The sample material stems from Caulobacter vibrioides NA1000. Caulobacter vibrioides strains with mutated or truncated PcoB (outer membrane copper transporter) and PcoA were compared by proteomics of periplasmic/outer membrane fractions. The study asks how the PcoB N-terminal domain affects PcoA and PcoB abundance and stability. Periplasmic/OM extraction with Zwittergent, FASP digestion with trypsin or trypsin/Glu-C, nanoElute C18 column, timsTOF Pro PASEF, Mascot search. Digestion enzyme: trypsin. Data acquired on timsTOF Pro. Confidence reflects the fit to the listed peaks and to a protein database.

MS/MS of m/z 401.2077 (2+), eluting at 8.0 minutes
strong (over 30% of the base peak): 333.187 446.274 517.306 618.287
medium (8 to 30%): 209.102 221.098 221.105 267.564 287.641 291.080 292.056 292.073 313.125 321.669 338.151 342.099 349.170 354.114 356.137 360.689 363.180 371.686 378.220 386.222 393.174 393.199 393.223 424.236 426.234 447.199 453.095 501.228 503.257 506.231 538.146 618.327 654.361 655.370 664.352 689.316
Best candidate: M[+15.9949]HAIASR [probable]
Modified residues: oxidation on M1 | Theoretical neutral mass: 800.3963 Da | Cleavages seen: 4 of 6 | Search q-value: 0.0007 | Neutral mass: 800.401 Da | Order not shown by the fragments: A5-R7
Ion assignments: y3 (333.187), b3 (356.137), int HAIA (393.223), y4 (446.274), y5 (517.306), y6 (654.361)